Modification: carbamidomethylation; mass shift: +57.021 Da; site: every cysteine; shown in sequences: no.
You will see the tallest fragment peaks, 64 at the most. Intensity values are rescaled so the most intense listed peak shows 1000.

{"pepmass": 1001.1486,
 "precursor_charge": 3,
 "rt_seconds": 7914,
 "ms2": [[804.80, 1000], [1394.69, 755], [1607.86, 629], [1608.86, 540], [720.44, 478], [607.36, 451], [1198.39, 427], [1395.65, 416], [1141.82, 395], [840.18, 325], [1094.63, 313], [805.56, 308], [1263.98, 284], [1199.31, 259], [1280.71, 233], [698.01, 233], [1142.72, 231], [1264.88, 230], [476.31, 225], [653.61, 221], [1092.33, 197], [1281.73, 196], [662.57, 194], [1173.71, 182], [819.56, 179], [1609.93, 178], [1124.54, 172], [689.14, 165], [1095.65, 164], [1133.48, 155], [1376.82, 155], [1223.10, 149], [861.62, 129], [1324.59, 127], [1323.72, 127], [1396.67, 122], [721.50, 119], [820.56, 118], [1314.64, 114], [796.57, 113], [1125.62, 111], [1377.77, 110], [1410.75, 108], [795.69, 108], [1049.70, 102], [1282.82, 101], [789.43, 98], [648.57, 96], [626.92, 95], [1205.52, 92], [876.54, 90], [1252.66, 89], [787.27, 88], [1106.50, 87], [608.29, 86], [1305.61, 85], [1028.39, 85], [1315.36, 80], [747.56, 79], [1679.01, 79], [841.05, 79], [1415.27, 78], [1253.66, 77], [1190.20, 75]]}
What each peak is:
476.31  y_4
607.36  y_5
720.44  y_6
819.56  y_7
1094.63  y_9
1280.71  y_10
1607.86  y_13
804.80  y_13++
1679.01  y_14
840.18  y_14++
1049.70  y_18++
1124.54  b_9
1252.66  b_10
626.92  b_10++
1323.72  b_11
662.57  b_11++
1394.69  b_12
698.01  b_12++
861.62  b_15++
1028.39  b_17++
1092.33  b_18++
1141.82  b_19++
1198.39  b_20++
1263.98  b_21++
1106.50  b_9-H2O
1305.61  b_11-H2O
608.29  y_5 isotope
721.50  y_6 isotope
820.56  y_7 isotope
1095.65  y_9 isotope
1125.62  b_9 isotope
1253.66  b_10 isotope
1281.73  y_10 isotope
1324.59  b_11 isotope
1395.65  b_12 isotope
1608.86  y_13 isotope
Best candidate: EQFDREVGYQAAPTEWFQVLMTAER (high)
Calculated monoisotopic mass: 3000.4076 Da
Precursor error: +5.4 ppm
Protein: Uncharacterized protein (Bd2852, Q6MJC8)
Protein's organism: Bdellovibrio bacteriovorus
Precursor neutral mass: 3000.424 Da
Stretches of unproven order: E1-V7, G8-Y9, P13-E15, T22-R25

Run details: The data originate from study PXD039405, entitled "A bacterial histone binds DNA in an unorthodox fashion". Sample details: organism: Bdellovibrio bacteriovorus; material: cells; extract: sucrose gradient top fraction (soluble cytosolic proteins); method: LTQ Orbitrap Velos, CID, 120 min stepped gradient. The digest was prepared with trypsin. Fragmented by CID. The fragment scans are low resolution (about ±0.5 m/z).